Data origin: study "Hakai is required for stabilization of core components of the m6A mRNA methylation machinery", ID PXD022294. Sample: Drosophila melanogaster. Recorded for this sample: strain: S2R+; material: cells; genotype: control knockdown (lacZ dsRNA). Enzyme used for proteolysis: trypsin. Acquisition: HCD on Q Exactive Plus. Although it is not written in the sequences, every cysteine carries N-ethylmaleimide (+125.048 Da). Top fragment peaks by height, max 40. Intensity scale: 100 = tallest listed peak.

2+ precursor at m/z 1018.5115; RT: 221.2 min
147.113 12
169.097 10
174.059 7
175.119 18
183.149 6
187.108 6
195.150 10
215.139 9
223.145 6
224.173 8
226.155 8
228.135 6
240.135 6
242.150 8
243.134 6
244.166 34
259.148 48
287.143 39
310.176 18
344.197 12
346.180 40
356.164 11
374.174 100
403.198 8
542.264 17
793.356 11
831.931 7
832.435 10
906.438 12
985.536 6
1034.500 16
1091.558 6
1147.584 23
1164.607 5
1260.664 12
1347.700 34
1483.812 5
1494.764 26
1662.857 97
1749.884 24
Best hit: (ac)-MLSPAFSILQLFCSSPK [85%]
Modifications: acetylation on the N-terminus
Formula: C94H146N20O26S2
Theoretical neutral mass: 2035.0159 Da
Intensity explained: 82%
Bonds covered: 12 of 16
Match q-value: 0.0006
Order taken from the database: P4-A5, F12-S15
Identified fragments: 147.11 (y1), 169.10 (internal PA), 174.06 (b1), 226.16 (y2-H2O), 242.15 (internal LQ), 244.17 (y2), 259.15 (a2), 287.14 (b2), 346.18 (a3), 356.16 (b3-H2O), 374.17 (b3), 403.20 (internal SPAF), 542.26 (b5), 793.36 (y6), 831.93 (y14^2+), 832.44 (y14^2+ 13C), 906.44 (y7), 1034.50 (y8), 1147.58 (y9), 1260.66 (y10), 1347.70 (y11), 1494.76 (y12), 1662.86 (y14), 1749.88 (y15)